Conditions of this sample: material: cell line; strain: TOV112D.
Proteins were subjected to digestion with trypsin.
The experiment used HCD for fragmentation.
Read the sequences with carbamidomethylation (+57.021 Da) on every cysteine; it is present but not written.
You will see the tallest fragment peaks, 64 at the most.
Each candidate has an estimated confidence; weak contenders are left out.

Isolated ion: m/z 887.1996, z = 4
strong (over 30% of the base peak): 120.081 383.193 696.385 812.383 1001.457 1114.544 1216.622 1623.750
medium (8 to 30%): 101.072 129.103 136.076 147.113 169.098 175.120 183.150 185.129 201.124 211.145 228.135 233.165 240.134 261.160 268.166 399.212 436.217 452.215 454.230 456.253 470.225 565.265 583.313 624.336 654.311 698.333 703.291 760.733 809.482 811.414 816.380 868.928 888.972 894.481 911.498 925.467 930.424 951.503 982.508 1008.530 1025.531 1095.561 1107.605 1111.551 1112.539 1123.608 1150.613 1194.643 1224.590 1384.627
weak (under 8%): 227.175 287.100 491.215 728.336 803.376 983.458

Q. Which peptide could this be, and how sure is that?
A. LFDDPDLGGAIPLGDSLLLPAACESGGPTPSLSHR (high, 99%)

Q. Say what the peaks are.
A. y(1)+ = 175.120, y(3)+ = 399.212, y(6)+ = 696.385, y(8)+ = 894.481, y(9)+ = 951.503, y(10)+ = 1008.530, y(11)+ = 1095.561, y(12)+ = 1224.590, y(13)+ = 1384.627, y(14)++ = 728.336, y(16)+ = 1623.750, y(16)++ = 812.383, y(17)++ = 868.928, y(18)++ = 925.467, y(20)++ = 1025.531, y(22)++ = 1111.551, y(24)++ = 1216.622, y(24)+++ = 811.414, b(2)+ = 261.160, b(4)+ = 491.215, b(6)+ = 703.291, b(7)+ = 816.380, b(9)+ = 930.424, b(10)+ = 1001.457, b(11)+ = 1114.544, y(16)-H2O++ = 803.376, b(10)-H2O+ = 983.458, a(2)+ = 233.165, int(PA) = 169.098, int(IP-CO) = 183.150, int(AI) = 185.129, int(SL) = 201.124, int(IP) = 211.145, int(LL) = 227.175, int(LGG) = 228.135, int(PAA) = 240.134, int(PLG) = 268.166, int(PDLG) = 383.193, int(PLGDS) = 470.225, int(PLGDSL) = 583.313, imm(F) = 120.081

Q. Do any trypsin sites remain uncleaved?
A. No missed cleavages.

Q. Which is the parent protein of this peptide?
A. HCLS1-binding protein 3 (HS1BP3, Q53T59), residues 265 to 299.